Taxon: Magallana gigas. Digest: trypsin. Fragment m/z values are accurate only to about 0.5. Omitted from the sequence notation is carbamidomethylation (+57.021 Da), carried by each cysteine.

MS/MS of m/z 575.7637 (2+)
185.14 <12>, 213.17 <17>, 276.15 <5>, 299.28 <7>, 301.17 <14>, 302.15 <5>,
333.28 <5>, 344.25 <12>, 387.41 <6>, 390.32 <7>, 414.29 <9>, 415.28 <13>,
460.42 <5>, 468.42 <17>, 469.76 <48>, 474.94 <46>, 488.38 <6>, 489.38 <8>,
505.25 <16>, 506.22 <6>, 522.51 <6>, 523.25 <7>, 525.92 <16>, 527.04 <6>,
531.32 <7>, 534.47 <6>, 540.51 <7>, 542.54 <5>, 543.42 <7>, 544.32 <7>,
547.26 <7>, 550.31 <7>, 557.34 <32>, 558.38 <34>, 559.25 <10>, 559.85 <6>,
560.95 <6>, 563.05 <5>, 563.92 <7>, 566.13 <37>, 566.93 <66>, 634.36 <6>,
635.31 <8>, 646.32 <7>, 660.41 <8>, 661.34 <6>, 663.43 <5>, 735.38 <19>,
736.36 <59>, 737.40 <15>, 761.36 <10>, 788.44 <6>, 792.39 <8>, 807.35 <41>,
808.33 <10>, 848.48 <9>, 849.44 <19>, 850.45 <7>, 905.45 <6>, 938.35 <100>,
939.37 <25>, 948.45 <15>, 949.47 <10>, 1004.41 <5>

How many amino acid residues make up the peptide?
Length: 10 residues.

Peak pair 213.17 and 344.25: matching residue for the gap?
Here the gap is 131.08, a match for methionine (M) with its residue mass of 131.04.

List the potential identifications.
VIMACADENK
Conf.: 99%

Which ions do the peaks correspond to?
- y3, 390.32
- y4, 505.25
- y6, 736.36
- y7, 807.35
- y8, 938.35
- y8++, 469.76
- b2, 213.17
- b3, 344.25
- b4, 415.28
- b6, 646.32
- b7, 761.36
- b9, 1004.41
- b5-H2O, 557.34
- a2, 185.14
- a4, 387.41
- a5, 547.26
- p-H2O++, 566.93
- y4 iso1, 506.22
- y6 iso1, 737.40
- y7 iso1, 808.33
- y8 iso1, 939.37

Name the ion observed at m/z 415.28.
m/z 415.28 is labelled b4, which refers to the first 4 residues (VIMA), charge 1+.

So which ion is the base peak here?
It is y8 at m/z 938.35: the last 8 residues (MACADENK), charge 1+.

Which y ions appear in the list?
y3, y4, y6, y7 and y8.

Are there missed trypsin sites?
Zero.